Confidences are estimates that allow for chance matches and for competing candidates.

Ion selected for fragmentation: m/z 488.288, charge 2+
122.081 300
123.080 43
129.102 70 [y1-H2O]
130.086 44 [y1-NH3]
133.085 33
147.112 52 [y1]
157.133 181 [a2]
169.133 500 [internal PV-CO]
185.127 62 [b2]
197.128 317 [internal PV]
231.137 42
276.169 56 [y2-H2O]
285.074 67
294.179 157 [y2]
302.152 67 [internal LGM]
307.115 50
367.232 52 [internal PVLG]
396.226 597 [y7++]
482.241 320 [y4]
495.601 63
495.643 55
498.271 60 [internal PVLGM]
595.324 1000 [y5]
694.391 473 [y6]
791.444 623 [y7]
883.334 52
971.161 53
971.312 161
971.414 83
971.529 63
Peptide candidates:
- LAPVLGMFK, probability 99%
Calculated mass: 974.5623 Da
Matched intensity: 81%
Protein: Aldehyde-alcohol dehydrogenase (SS50377_16326, K7R8N2)
Protein positions: 352-360
Taxon: Spironucleus salmonicida
Observed mass: 974.561 Da
Residues whose order the peaks leave open: L1-A2, G6-M7

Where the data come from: The specimen is from Spironucleus salmonicida. Experimental condition: extract: native anti-HA co-immunoprecipitation eluate. The digest was prepared with trypsin. These spectra were measured on Orbitrap Fusion Lumos.